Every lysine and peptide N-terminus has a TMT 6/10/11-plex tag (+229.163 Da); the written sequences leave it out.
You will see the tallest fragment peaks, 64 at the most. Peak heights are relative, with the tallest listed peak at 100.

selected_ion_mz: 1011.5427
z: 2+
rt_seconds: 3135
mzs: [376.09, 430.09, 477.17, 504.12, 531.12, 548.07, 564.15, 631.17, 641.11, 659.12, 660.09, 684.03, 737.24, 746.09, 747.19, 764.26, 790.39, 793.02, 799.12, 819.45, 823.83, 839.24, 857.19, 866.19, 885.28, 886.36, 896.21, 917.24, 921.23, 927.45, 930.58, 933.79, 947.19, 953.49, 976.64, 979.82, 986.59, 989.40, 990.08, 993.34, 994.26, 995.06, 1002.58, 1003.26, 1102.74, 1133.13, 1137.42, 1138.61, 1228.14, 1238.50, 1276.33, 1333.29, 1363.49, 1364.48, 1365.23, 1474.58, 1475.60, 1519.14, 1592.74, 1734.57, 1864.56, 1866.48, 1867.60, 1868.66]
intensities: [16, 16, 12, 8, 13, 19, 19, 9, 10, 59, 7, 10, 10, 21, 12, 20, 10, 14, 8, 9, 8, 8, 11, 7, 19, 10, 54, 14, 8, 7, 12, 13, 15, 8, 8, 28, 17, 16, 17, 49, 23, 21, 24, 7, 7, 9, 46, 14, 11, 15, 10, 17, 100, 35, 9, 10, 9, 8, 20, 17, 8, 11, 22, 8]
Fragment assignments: y1 +K = 376.09 | y2 +T = 477.17 | y3 +S = 564.15 | y5 +AE = 764.26 | y6 +Y = 927.45 | y8 +PI = 1137.42 | y10 +PE = 1363.49 | y12 +TQ = 1592.74 | b2 +EA = 430.09 | b3 +T = 531.12 | b4 +Q = 659.12 | b6 +PE = 885.28 | y11-NH3 = 1474.58 | y11-H2O++ = 737.24 | b4-H2O = 641.11 | a4 = 631.17 | a6 = 857.19 | parent-H2O++ = 1002.58 | b4 M+1 = 660.09 | b6 M+1 = 886.36 | y8 M+1 = 1138.61 | y10 M+1 = 1364.48 | y11-NH3 M+1 = 1475.60
Best hit: EATQPEPIYAESTK
Assignment confidence: 99%
Chemical formula: C84[13C]8H146N18[15N]2O30; Theoretical neutral mass: 2021.0723 Da; Mass error: -0.7 ppm; Intensity explained: 46%; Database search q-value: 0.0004; Source protein: Inactive tyrosine-protein kinase PRAG1 (PRAG1, Q86YV5); Position in protein: 405-418; Species: Homo sapiens; Measured neutral mass: 2021.071 Da; Order taken from the database: E1-A2, P5-E6, P7-I8, A10-E11

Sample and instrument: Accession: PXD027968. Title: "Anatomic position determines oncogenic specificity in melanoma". Species: Homo sapiens. Experimental condition: strain: WM3918; material: melanoma cells; genotype: CRKL overexpression; extract: anti-V5 immunoprecipitation; multiplexed groups: V5-tagged CRKL bait (6 replicates) and untagged CRKL control (5 replicates). The digesting enzyme was trypsin. Instrument: Orbitrap Fusion Lumos; fragmentation: CID. Low-resolution MS/MS; allow 0.5 m/z on fragment masses.